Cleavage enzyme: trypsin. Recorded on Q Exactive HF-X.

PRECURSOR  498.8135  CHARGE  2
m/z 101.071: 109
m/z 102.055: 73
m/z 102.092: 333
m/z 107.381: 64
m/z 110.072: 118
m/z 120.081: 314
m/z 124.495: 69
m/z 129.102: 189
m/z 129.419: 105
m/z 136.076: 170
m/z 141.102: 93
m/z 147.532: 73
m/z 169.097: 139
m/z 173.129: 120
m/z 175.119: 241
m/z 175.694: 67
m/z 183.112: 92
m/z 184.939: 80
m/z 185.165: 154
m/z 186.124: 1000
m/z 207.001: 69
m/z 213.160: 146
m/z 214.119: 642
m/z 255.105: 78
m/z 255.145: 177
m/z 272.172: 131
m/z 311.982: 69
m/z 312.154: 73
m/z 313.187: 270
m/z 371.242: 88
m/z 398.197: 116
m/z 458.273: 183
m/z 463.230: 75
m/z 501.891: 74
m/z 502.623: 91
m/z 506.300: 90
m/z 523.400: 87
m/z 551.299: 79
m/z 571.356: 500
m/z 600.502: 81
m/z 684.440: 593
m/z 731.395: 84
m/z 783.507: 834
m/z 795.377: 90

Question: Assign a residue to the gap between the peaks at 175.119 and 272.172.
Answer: The distance between the peaks is 97.053, which fits the residue mass of proline (P), 97.053.

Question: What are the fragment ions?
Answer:
  186.124 a2
  783.507 y7
  214.119 b2
  684.440 y6
  571.356 y5
  313.187 b3
  175.119 y1
  458.273 y4
  255.145 y2-NH3
  185.165 int VI-CO
  213.160 int VI
  272.172 y2
  371.242 y3

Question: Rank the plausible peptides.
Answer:
- NVVILSVPR (0.99)